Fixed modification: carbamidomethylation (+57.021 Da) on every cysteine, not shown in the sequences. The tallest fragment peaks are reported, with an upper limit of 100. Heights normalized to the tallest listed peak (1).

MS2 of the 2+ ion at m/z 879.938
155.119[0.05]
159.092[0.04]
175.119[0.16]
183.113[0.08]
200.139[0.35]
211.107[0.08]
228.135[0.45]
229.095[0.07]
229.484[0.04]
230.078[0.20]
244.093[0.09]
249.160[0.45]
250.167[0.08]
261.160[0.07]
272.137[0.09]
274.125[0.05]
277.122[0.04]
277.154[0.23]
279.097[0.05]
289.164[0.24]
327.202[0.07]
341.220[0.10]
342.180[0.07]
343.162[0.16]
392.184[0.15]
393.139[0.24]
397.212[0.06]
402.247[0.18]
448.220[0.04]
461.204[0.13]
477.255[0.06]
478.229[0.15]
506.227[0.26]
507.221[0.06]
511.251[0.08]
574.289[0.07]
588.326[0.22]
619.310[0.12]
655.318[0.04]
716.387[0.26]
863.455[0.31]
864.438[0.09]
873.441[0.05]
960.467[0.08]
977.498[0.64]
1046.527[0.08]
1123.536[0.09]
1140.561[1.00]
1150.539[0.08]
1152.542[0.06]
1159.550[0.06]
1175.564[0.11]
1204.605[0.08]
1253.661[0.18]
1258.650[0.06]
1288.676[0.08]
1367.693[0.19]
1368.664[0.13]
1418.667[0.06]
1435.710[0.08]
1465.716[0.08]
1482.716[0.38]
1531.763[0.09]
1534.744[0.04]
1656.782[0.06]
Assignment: IYDNLYNFQWINR
Match probability: 0.99
Modifications: none | Molecular formula: C83H115N21O22 | Backbone bonds with an ion: 11 of 12 | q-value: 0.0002 | Neutral mass: 1757.861 Da
Marked peaks: 159.092 [imm. W]; 175.119 [y1]; 200.139 [int. NL-CO]; 228.135 [int. NL]; 230.078 [int. DN]; 249.160 [a2]; 272.137 [y2-NH3]; 277.154 [b2]; 279.097 [int. YD]; 289.164 [y2]; 343.162 [int. DNL]; 392.184 [b3]; 393.139 [int. YDN]; 402.247 [y3]; 478.229 [a4]; 506.227 [b4]; 588.326 [y4]; 619.310 [b5]; 716.387 [y5]; 863.455 [y6]; 960.467 [y7-NH3]; 977.498 [y7]; 1123.536 [y8-NH3]; 1140.561 [y8]; 1253.661 [y9]; 1367.693 [y10]; 1482.716 [y11]

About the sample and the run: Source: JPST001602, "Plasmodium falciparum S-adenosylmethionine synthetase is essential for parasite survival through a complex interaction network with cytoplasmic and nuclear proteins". Conditions of this sample: organism: Plasmodium falciparum; strain: NF54; extract: streptavidin pull-down of biotinylated proteins; method: nanoLC-MS/MS Orbitrap Exploris 480 DDA positive mode. Digestion of the proteins employed trypsin. Fragmentation technique: HCD.